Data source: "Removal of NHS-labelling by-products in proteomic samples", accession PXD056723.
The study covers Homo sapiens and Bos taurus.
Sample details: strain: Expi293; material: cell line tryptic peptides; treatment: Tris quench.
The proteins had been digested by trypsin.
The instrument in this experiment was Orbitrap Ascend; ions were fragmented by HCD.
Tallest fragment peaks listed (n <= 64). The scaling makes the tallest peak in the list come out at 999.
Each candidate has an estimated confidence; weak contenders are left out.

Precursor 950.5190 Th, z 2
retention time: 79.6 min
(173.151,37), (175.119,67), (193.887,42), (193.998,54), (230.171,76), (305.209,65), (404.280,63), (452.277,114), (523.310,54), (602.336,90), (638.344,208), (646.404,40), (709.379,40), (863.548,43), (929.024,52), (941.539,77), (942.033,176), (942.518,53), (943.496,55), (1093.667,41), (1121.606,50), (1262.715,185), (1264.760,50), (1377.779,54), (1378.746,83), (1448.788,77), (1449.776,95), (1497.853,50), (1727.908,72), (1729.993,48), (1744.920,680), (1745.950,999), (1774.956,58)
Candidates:
- (tmtpro)-FADAASLLLSLMTSR (90%)
Elemental formula: C78[13C]7H143N19[15N]2O25S; Monoisotopic mass: 1899.0460 Da; Precursor mass error: -11.9 ppm; Explained intensity: 25%
What each peak is: 175.119 is y1 | 452.277 is b1 | 523.310 is b2 | 638.344 is b3 | 709.379 is b4 | 941.539 is parent-18^2 | 942.033 is parent-17^2 | 1262.715 is y12 | 1448.788 is y14